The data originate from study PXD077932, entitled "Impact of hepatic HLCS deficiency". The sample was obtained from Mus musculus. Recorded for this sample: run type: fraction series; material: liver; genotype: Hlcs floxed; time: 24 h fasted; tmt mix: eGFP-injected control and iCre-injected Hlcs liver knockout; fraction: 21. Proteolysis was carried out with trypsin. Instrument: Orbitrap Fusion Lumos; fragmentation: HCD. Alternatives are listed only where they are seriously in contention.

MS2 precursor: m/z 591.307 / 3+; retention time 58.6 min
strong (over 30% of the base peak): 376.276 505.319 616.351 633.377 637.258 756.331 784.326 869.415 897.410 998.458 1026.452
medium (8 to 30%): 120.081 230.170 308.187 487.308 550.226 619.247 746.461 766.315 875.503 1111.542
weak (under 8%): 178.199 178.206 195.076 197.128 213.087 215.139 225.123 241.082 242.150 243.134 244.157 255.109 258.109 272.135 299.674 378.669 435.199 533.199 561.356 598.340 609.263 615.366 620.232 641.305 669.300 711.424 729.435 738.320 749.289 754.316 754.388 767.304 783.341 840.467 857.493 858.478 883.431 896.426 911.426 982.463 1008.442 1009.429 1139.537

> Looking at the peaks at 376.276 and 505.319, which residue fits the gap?
The step is 129.043; glutamate (E) has residue mass 129.043 and matches it.

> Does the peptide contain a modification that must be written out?
Yes; a TMT 6/10/11-plex tag on K12.

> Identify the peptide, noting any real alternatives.
DRYDSFIELQEK[+229.1629]
Confidence: very high

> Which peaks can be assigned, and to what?
120.081 = immonium F, 215.139 = internal IE-CO, 225.123 = internal IE-H2O, 230.170 = intact tag, 242.150 = internal LQ, 243.134 = internal IE, 244.157 = y2-H2O^2, 255.109 = b2-NH3, 258.109 = internal QE, 272.135 = b2, 308.187 = y3-H2O^2, 376.276 = y1, 435.199 = b3, 487.308 = y2-H2O, 505.319 = y2, 533.199 = b4-NH3, 550.226 = b4, 609.263 = a5, 615.366 = y3-H2O, 616.351 = y3-NH3, 619.247 = b5-H2O, 620.232 = b5-NH3, 633.377 = y3, 637.258 = b5, 729.435 = y4-NH3, 746.461 = y4, 756.331 = a6, 766.315 = b6-H2O, 767.304 = b6-NH3, 784.326 = b6, 857.493 = y5-H2O, 858.478 = y5-NH3, 869.415 = a7, 875.503 = y5, 897.410 = b7, 998.458 = a8, 1008.442 = b8-H2O, 1009.429 = b8-NH3, 1026.452 = b8, 1111.542 = a9, 1139.537 = b9

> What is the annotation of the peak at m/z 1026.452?
Identity of m/z 1026.452: b8 - the first 8 residues (DRYDSFIE), charge 1+.